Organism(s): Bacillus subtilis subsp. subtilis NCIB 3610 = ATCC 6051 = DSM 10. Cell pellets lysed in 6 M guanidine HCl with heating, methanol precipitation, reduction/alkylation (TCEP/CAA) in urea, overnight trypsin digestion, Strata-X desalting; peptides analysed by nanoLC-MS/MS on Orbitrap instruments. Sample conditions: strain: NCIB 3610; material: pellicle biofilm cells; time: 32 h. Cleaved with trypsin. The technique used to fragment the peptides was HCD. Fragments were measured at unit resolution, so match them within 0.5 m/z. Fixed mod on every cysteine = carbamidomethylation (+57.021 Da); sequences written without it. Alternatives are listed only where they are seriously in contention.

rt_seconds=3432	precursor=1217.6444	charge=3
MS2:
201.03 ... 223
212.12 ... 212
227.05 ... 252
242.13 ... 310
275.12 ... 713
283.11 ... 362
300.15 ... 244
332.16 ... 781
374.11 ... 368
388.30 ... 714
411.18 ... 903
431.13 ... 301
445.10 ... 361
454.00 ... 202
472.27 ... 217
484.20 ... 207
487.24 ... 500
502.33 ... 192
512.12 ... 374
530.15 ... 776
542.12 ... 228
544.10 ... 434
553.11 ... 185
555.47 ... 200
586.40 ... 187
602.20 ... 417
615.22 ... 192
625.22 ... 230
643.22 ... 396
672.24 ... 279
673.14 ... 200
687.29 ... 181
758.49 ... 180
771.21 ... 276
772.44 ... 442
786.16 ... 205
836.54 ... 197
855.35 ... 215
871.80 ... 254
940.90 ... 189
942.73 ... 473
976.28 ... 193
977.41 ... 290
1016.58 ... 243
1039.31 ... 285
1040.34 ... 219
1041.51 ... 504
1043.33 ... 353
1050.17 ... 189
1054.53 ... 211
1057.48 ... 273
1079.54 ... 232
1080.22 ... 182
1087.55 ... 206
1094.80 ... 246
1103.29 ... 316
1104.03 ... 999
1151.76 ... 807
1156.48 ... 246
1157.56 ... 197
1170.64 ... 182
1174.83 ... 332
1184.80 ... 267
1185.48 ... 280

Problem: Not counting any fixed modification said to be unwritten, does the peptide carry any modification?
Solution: No.

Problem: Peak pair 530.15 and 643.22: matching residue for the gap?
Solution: The spacing of 113.07 matches leucine or isoleucine (L/I), whose residue mass is 113.08.

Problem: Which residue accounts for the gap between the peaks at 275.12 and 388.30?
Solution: Observed difference: 113.18. Matching residue: leucine or isoleucine (L/I). Residue mass: 113.08.

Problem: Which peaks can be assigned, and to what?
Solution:
- y2, 275.12
- y3, 388.30
- y4, 487.24
- y5, 586.40
- y6, 687.29
- y7, 758.49
- y9, 942.73
- y10, 1057.48
- y11, 1170.64
- y14++, 772.44
- y15++, 836.54
- y18++, 977.41
- y19++, 1043.33
- y28+++, 1041.51
- y29+++, 1079.54
- y31+++, 1151.76
- y32+++, 1184.80
- b3, 300.15
- b5, 530.15
- b6, 643.22
- b19++, 1054.53
- b20++, 1103.29
- b5-H2O, 512.12
- b6-H2O, 625.22
- a6, 615.22
- a7, 672.24
- b8 or y21+++, 771.21
- a11 or y21++, 1156.48

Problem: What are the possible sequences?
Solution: VVTDDIGASYYRPEMPNAKPEFIDALATVVLKK
Match probability: 0.99
Alternative assignments: -

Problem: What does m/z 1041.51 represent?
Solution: The peak at m/z 1041.51 comes from y28+++, that is, the last 28 residues (IGASYYRPEMPNAKPEFIDALATVVLKK), charge 3+.

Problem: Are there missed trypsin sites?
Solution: 1 in total, after K32.

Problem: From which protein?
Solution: Coproporphyrin III ferrochelatase (cpfC, P32396), residues 275 to 307.